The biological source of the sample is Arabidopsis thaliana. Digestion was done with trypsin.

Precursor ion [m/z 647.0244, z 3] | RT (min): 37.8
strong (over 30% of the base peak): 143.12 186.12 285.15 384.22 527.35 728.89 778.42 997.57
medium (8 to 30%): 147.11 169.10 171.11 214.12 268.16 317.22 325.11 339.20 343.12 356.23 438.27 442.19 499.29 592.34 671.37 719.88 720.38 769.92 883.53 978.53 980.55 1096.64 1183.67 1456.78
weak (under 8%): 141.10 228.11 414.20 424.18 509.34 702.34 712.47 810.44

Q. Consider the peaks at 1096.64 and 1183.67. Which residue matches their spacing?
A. The gap amounts to 87.03; the matching residue is serine (S) at residue mass 87.03.

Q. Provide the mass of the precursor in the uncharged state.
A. The calculation (m/z − 1.00728) × 3 returns 1938.051 Da.

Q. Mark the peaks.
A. 147.11 (y1) | 317.22 (y3) | 527.35 (y5) | 712.47 (y7) | 883.53 (y9) | 997.57 (y10) | 499.29 (y10++) | 1096.64 (y11) | 1183.67 (y12) | 592.34 (y12++) | 671.37 (y14++) | 1456.78 (y15) | 728.89 (y15++) | 778.42 (y16++) | 171.11 (b2) | 285.15 (b3) | 384.22 (b4) | 980.55 (y10-NH3) | 719.88 (y15-H2O++) | 720.38 (y15-NH3++) | 769.92 (y16-NH3++) | 143.12 (a2) | 356.23 (a4) | 186.12 (int GK) | 214.12 (int NV) | 268.16 (int PLG)

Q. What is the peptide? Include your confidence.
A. GINVVN(+0.98)GTSVNNGGKPLGIK
Posterior probability: 99%

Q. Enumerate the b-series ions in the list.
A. b2, b3 and b4.